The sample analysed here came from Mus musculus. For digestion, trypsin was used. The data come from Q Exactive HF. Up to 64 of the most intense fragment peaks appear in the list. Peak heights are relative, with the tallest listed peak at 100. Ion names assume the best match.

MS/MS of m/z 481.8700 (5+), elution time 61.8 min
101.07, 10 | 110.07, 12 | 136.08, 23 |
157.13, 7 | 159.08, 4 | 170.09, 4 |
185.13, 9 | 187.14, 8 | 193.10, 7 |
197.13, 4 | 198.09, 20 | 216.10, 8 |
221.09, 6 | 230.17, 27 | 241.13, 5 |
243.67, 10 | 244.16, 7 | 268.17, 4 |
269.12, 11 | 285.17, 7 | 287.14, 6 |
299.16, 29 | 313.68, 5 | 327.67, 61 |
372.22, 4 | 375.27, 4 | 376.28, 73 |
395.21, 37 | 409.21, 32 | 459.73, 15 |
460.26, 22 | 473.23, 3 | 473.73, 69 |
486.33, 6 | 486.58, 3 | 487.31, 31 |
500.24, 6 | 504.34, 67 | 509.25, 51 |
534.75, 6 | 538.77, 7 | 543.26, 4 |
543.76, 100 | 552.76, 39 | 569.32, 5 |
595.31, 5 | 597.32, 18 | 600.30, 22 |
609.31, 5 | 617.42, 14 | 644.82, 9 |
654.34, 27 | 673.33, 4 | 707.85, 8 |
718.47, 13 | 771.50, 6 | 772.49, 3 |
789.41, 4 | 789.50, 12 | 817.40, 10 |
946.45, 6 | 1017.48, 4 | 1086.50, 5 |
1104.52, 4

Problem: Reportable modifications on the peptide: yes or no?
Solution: Yes. Modification(s): a TMT 6/10/11-plex tag on the N-terminus and a TMT 6/10/11-plex tag on K19.

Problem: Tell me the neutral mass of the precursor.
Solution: In daltons, 2404.314, from (m/z − 1.00728) × 5.

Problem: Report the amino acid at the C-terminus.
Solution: The residue is lysine (K).

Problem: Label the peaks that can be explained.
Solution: 376.28 y1, 504.34 y2, 617.42 y3, 718.47 y4, 789.50 y5, 460.26 b2, 597.32 b3, 299.16 b3²⁺, 654.34 b4, 327.67 b4²⁺, 817.40 b5, 409.21 b5²⁺, 946.45 b6, 473.73 b6²⁺, 1017.48 b7, 509.25 b7²⁺, 1104.52 b8, 552.76 b8²⁺, 609.31 b9²⁺, 644.82 b10²⁺, 673.33 b11²⁺, 486.33 y2-H2O, 244.16 y2-NH3²⁺, 771.50 y5-H2O, 500.24 b7-H2O²⁺, 1086.50 b8-H2O, 543.76 b8-H2O²⁺, 600.30 b9-H2O²⁺, 707.85 b12-H2O²⁺, 569.32 a3, 789.41 a5, 157.13 internal IA-CO, 159.08 internal AS, 185.13 internal IA, 193.10 internal GY-CO, 198.09 internal AGS-H2O, 216.10 internal AGS, 221.09 internal GY, 287.14 internal AGSA, 101.07 imm. Q, 110.07 imm. H, 136.08 imm. Y, 230.17 cleaved tag

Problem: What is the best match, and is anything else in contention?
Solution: [+229.1629]-TEHGYEASIAGSAIATLQK[+229.1629]
Probability: 98%
Could also be: n/a

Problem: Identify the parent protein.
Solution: Titin (Ttn, A2ASS6), residues 827 to 845.

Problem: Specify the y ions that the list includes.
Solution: y1, y2, y3, y4 and y5.